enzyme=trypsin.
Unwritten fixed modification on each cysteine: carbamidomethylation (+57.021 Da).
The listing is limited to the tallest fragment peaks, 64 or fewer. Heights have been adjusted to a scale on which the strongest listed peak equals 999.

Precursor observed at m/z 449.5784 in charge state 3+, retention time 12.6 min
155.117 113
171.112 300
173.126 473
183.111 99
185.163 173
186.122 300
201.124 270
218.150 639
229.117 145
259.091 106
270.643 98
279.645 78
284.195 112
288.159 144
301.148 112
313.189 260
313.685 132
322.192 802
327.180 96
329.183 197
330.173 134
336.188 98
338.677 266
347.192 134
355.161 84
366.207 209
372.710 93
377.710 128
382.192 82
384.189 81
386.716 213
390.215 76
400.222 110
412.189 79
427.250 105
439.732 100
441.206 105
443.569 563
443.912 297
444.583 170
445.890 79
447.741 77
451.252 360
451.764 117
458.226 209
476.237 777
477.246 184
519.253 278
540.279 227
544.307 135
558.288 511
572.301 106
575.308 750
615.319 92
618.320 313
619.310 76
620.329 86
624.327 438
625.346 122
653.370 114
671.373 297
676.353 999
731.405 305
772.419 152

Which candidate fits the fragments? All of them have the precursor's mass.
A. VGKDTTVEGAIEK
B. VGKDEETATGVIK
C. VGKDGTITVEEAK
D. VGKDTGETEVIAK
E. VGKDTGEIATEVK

C - VGKDGTITVEEAK. Matched b and y fragment ions: 2 for A, 2 for B, 15 for C, 5 for D and 4 for E.

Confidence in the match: 0.99
Assigned peaks: 676.353 y6 | 476.237 y4 | 575.308 y5 | 218.150 y2 | 443.569 precursor-H2O+++ | 558.288 b6 | 624.327 y12++ | 186.122 int GK | 671.373 b7 | 201.124 y2-NH3 | 338.677 y6++ | 540.279 b6-H2O | 386.716 b8++ | 458.226 y4-H2O | 329.183 y3-H2O | 772.419 b8 | 229.117 int VE | 288.159 y5++ | 347.192 y3 | 377.710 b8-H2O++ | 653.370 b7-H2O | 301.148 int GKD | 400.222 b4 | 259.091 int EE | 427.250 b9-H2O++ | 270.643 b6-H2O++ | 336.188 b7++ | 327.180 b7-H2O++ | 615.319 y12-H2O++ | 279.645 b6++